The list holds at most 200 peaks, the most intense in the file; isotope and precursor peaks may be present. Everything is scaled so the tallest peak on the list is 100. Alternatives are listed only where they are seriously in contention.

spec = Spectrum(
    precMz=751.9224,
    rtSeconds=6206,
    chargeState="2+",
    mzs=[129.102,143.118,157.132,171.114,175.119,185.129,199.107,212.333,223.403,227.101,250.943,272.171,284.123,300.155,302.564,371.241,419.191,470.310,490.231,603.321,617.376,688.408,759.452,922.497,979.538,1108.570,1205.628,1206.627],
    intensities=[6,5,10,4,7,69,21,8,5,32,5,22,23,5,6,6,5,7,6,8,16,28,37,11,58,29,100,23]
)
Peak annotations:
157.132  a(2)
175.119  y(1)
185.129  b(2)
199.107  PE-CO internal
227.101  PE internal
272.171  y(2)
284.123  PEG internal
371.241  y(3)
470.310  y(4)
603.321  y(11)²⁺
617.376  y(5)
688.408  y(6)
759.452  y(7)
979.538  y(9)
1108.570  y(10)
1205.628  y(11)
1206.627  y(11) 13C
Proposed peptide: IALPEGYAAFVVPR (99%)
PTMs: none; Elemental formula: C72H111N17O18; Backbone bonds with an ion: 11 of 13; Neutral mass: 1501.830 Da

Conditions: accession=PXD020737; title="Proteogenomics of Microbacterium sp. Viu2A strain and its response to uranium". Derived from Microbacterium sp. Experimental condition: strain: Viu2A. Proteolysis: trypsin. Data were collected on Q Exactive HF.